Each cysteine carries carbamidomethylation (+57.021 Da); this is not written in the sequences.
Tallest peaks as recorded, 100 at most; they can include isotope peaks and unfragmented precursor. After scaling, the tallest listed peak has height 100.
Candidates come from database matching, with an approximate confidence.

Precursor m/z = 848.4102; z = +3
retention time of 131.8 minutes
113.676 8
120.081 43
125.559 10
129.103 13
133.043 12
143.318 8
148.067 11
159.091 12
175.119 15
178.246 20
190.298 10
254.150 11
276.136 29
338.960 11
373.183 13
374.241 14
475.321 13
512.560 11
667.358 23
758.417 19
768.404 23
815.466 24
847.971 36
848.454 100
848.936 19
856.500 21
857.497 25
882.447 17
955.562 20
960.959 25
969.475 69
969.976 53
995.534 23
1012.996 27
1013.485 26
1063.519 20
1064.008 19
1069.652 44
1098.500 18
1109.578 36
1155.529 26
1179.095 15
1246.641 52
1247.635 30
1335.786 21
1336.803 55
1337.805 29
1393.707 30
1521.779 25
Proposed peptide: GAFAATSPSMTQFHNLNTPFFTR
Probability correct: 99%
Modifications: none
Calculated mass: 2542.2063 Da
Explained intensity: 44%
Backbone bonds with an ion: 13 of 22
Peak labels: 175.12 y1, 667.36 y5, 768.40 y6, 882.45 y7, 995.53 y8, 1109.58 y9, 1246.64 y10, 1393.71 y11, 1521.78 y12, 969.48 y16^2+, 1013.00 y17^2+, 1063.52 y18^2+, 276.14 b3, 960.96 y16-NH3^2+, 120.08 immonium F, 969.98 y16^2+ isotope, 1247.64 y10 isotope

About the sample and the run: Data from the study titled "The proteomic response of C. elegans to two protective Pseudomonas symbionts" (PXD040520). The sample was prepared from Caenorhabditis elegans. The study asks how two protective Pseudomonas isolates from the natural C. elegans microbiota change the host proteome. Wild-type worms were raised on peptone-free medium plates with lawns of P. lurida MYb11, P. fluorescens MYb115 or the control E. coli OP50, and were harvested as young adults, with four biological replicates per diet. Sample details: material: whole body; genotype: wild type; treatment: Pseudomonas lurida MYb11; time: 12 h post L4 (young adult); medium: peptone-free medium plates. Digestion protease: trypsin. Instrument: Orbitrap Fusion Lumos (fragmentation by HCD).